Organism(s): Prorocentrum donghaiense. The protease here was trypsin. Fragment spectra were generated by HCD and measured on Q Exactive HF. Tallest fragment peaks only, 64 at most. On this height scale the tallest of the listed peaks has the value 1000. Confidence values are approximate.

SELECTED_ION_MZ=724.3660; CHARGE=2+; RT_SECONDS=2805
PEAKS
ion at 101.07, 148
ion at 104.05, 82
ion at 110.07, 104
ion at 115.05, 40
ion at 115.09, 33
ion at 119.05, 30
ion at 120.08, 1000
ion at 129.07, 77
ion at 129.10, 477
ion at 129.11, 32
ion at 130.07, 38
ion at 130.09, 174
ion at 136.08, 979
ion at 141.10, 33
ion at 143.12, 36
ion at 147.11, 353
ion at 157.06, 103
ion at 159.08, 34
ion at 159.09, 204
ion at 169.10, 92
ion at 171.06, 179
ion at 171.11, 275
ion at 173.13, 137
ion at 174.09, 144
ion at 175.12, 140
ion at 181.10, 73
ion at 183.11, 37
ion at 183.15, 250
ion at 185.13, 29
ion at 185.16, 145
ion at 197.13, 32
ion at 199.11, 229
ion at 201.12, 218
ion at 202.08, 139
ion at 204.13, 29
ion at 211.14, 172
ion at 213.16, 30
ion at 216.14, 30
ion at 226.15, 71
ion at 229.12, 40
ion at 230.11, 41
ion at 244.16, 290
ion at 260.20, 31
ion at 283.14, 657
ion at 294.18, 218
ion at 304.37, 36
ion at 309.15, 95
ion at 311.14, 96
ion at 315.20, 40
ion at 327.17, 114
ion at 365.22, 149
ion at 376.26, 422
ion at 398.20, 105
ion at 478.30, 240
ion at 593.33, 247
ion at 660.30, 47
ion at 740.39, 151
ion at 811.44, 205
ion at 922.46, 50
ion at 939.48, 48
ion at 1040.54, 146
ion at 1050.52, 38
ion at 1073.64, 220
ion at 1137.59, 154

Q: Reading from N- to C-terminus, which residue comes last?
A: Lysine, i.e. K.

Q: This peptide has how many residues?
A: 12 residues in total.

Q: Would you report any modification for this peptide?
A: Yes, the peptide bears deamidation on N8.

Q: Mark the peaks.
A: 147.11 is y1, 294.18 is y2, 365.22 is y3, 478.30 is y4, 593.33 is y5, 740.39 is y6, 811.44 is y7, 939.48 is y8, 1040.54 is y9, 1137.59 is y10, 311.14 is b2, 129.10 is y1-H2O, 130.09 is y1-NH3, 922.46 is y8-NH3, 283.14 is a2, 171.11 is internal PT-CO, 181.10 is internal PT-H2O, 185.13 is internal LA, 199.11 is internal PT, 201.12 is internal N[+0.9840]L-CO, 229.12 is internal N[+0.9840]L, 230.11 is internal TQ, 309.15 is internal PTQ-H2O, 327.17 is internal PTQ, 398.20 is internal PTQA, 660.30 is internal PTQAFN[+0.9840], 101.07 is imm Q, 120.08 is imm F, 136.08 is imm Y

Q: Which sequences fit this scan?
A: YFPTQAFN[+0.9840]LAFK
Confidence in the match: 0.99

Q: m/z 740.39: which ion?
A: The identity of the m/z 740.39 peak is y6: the last 6 residues (FNLAFK), charge 1+.

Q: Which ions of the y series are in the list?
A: y1, y2, y3, y4, y5, y6, y7, y8, y9 and y10.

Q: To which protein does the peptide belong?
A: ADP/ATP translocase (PMIC02512_LOCUS2365, A0A7S2TBX6, Prorocentrum micans), residues 17 to 28; it is shared, with other genes numbering 2.

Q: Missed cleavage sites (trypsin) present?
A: No missed sites.